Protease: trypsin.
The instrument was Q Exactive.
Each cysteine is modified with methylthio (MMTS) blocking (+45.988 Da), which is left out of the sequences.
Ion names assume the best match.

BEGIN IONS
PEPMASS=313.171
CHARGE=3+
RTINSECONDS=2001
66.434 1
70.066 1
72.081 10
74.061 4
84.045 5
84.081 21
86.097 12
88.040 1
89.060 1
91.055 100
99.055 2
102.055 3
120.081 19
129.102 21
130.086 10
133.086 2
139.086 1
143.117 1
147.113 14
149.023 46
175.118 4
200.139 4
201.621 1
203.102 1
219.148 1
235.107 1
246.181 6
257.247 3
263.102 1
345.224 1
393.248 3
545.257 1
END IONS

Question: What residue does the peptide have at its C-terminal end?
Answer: K, that is, lysine.

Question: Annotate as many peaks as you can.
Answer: y1+ +K (147.113), y1++ (74.061), y2+ +V (246.181), y3+ +F (393.248), b2+ +AK (200.139), b5+ +TED (545.257), y1-H2O+ (129.102), y1-NH3+ (130.086), immonium V (72.081), immonium E-H2O (84.045), immonium K-NH3 (84.081), immonium D (88.040), immonium E (102.055), immonium F (120.081)

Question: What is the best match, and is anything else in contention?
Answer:
1. AKTEDFVK, probability 0.95

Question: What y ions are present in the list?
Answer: y1, y2 and y3.

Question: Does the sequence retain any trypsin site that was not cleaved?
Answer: Yes, 1: after K2.

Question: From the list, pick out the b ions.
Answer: b2 and b5.